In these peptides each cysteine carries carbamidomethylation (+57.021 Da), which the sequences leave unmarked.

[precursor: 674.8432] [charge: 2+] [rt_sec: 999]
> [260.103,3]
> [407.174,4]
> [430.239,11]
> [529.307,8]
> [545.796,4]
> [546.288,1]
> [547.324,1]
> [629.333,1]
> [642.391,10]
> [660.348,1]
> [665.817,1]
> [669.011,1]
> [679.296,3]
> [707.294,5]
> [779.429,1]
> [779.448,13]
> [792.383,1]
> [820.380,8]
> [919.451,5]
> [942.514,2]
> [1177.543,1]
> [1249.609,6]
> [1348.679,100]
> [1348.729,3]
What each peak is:
430.239 → y4
529.307 → y5
642.391 → y6
779.448 → y7
942.514 → y8
1249.609 → y10
260.103 → b2
407.174 → b3
707.294 → b5
820.380 → b6
919.451 → b7
679.296 → a5
792.383 → a6
1348.679 → prec
Possible identities:
1. VCFYHLVPTGR, firm, 99%
PTMs: only the fixed ones | Monoisotopic mass: 1347.6758 Da | Precursor mass error: -2.9 ppm | Explained intensity: 92% | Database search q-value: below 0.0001 | Measured neutral mass: 1347.672 Da

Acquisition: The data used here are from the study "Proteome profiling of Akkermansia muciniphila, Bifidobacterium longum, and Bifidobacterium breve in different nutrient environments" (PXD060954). The sample analysed here came from Akkermansia muciniphila ATCC BAA-835. Sample conditions: strain: ATCC BAA-835; treatment: monoculture; medium: BHI base medium; material: cell pellet; time: 24 h. The digestion used trypsin. Analysis was carried out on timsTOF Pro.